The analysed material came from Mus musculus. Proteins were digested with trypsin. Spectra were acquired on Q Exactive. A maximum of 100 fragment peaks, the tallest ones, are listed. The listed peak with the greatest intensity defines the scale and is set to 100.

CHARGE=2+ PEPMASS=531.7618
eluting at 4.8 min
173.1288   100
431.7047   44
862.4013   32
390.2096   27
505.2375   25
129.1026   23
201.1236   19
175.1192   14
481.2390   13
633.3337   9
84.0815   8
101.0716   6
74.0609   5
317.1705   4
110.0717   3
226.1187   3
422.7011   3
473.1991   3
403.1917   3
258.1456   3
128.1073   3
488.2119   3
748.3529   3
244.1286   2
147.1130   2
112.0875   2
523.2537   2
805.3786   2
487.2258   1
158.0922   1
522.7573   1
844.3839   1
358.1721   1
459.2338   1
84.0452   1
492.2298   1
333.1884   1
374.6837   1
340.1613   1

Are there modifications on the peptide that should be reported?
Modifications to report: none.

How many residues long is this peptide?
The peptide has 9 residues.

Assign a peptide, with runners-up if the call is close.
  VTNDKSNER | secure

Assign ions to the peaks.
a2+ 173.1288, y7++ 431.7047, y7+ 862.4013, y4+ 505.2375, b2+ 201.1236, y1+ 175.1192, y5+ 633.3337, imm K-NH3 84.0815, imm T 74.0609, y5++ 317.1705, y7-H2O++ 422.7011, y4-NH3+ 488.2119, y6+ 748.3529, int(DK) 244.1286, imm R-NH3 112.0875, parent-NH3++ 523.2537, y4-H2O+ 487.2258, y1-NH3+ 158.0922, parent-H2O++ 522.7573, y7-H2O+ 844.3839, int(NDK) 358.1721, imm E-H2O 84.0452, y6++ 374.6837